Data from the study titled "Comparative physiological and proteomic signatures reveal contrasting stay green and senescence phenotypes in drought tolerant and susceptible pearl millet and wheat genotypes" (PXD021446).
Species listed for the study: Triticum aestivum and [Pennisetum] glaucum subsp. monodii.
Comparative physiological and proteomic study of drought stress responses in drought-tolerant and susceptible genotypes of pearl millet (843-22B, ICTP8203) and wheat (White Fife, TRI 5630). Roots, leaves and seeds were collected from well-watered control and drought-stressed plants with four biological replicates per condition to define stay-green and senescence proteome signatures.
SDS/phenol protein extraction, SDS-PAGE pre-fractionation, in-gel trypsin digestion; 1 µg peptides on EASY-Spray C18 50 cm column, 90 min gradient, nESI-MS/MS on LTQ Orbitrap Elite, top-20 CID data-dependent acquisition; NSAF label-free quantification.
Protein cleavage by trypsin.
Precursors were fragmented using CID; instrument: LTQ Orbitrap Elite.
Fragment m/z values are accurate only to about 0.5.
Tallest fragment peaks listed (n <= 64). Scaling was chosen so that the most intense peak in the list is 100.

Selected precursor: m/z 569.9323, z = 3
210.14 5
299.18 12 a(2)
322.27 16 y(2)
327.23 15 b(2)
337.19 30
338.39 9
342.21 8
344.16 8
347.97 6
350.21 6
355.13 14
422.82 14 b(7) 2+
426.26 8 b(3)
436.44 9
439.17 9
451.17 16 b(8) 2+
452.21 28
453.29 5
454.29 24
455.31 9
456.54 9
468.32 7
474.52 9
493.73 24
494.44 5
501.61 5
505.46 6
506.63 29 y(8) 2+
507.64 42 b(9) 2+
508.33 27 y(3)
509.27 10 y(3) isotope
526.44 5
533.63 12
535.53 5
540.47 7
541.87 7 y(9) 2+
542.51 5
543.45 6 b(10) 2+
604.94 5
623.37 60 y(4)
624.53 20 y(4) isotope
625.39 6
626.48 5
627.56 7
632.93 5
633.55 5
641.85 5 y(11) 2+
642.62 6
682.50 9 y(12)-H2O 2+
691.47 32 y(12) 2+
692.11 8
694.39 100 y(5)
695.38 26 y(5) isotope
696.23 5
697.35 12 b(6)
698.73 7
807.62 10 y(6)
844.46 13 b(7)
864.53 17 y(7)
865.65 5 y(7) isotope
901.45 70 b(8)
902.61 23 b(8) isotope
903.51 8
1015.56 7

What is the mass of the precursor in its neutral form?
It is 1706.775 Da, since (m/z − 1.00728) × 3 gives that value.

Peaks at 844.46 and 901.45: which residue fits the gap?
For a gap of 56.99, the match is glycine (G), with residue mass 57.02.

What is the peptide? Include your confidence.
YYVEAAM[Oxidation]GLADWFR (high, 99%)

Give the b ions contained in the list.
b2, b3, b6, b7, b8, b9 and b10.